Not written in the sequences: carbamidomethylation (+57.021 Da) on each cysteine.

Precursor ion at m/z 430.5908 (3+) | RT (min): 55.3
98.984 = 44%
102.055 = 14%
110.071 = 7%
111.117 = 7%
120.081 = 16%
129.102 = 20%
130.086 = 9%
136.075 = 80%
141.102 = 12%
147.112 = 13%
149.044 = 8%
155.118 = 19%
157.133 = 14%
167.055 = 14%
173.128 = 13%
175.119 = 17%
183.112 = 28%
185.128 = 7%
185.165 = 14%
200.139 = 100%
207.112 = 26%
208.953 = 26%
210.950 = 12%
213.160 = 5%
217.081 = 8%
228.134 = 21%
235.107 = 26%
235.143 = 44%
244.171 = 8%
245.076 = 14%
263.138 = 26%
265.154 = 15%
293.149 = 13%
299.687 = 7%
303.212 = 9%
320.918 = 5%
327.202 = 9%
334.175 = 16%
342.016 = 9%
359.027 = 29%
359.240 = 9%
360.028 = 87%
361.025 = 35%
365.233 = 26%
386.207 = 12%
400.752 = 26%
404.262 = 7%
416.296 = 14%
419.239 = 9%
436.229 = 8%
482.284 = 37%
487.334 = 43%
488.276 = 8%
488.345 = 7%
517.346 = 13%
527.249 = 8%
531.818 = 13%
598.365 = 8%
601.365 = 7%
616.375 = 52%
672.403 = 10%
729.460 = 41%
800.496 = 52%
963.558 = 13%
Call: NLVYALEAIRK (99%)
Elemental formula: C59H100N16O16; Calculated monoisotopic mass: 1288.7503 Da; Precursor mass error: +0.2 ppm; Share of listed intensity explained: 59%; Cleavages seen: 9 of 10; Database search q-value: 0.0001; Neutral mass: 1288.751 Da; Order taken from the database: N1-L2
Interpreted peaks:
- Imm-E, 102.055
- y1-H2O, 129.102
- y1-NH3, 130.086
- Imm-Y, 136.075
- y1, 147.112
- int(AL-CO), 157.133
- int(AL), 185.128
- int(LV-CO), 185.165
- a2, 200.139
- int(YA-CO), 207.112
- int(LV), 213.160
- b2, 228.134
- int(YA), 235.107
- int(VY-CO), 235.143
- y4(2+), 244.171
- int(VY), 263.138
- y5-H2O(2+), 299.687
- y2, 303.212
- b3, 327.202
- int(VYA), 334.175
- y6(2+), 365.233
- y7(2+), 400.752
- y3, 416.296
- y8(2+), 482.284
- y4, 487.334
- y9(2+), 531.818
- y5-H2O, 598.365
- y5, 616.375
- y6, 729.460
- y7, 800.496
- y8, 963.558

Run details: Derived from Moorella thermoacetica ATCC 39073. Sample details: strain: ATCC 39073; material: spores; treatment: sporulation at 55 °C; medium: meat liver agar; extract: total spore protein extract. Digestion protease: trypsin. Spectra were recorded on Exactive Plus using HCD fragmentation.